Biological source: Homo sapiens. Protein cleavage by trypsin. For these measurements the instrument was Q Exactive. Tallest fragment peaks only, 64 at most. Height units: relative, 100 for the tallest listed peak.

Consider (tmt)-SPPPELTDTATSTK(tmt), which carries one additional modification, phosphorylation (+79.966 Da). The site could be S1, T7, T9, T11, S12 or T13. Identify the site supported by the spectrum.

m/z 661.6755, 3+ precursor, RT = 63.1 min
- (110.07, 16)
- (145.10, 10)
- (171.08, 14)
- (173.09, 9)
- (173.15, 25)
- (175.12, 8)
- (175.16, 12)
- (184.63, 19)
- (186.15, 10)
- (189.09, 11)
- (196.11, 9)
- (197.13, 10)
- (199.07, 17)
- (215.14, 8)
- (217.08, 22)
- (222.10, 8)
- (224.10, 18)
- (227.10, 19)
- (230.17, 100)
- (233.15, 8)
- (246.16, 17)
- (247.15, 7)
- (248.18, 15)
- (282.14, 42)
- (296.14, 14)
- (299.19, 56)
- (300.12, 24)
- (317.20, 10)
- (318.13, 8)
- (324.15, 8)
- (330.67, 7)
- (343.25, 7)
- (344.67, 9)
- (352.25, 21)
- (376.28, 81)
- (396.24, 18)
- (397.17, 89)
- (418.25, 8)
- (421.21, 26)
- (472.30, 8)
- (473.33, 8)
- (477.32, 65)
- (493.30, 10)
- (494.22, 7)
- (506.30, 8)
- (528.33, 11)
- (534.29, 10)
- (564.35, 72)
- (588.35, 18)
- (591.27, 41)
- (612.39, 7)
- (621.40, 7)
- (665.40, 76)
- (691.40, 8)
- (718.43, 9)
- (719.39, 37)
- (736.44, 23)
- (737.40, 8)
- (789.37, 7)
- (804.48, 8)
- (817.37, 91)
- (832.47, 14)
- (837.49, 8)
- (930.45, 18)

Assigned site S1: (tmt)-S(ph)PPPELTDTATSTK(tmt). b1 at 397.17, b3 at 591.27 and b5 at 817.37: consistent with S1, not with T7. S1 accounts for b1 at 397.17, b3 at 591.27 and b5 at 817.37, which T9 cannot do. Looking at b1 at 397.17, y4 at 665.40 and b5 at 817.37, the match is with S1, not with T11.

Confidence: 0.99
Interpreted peaks: int TA-CO 145.10, int TS-H2O 171.08, int TA 173.09, int TS 189.09, int LT-H2O 197.13, int TD-H2O 199.07, int LT 215.14, int TD 217.08, int PE 227.10, whole tag 230.17, int TDT-H2O 300.12, int TDT 318.13, int PPE 324.15, y1 376.28, b2-H3PO4 396.24, b1 397.17, int PPPE 421.21, y2 477.32, b3-H3PO4 493.30, b2 494.22, int PPPEL 534.29, y3 564.35, b3 591.27, y4 665.40, y5-H2O 718.43, b5-H3PO4 719.39, y5 736.44, a5 789.37, b5 817.37, b6-H3PO4 832.47, y6 837.49, b6 930.45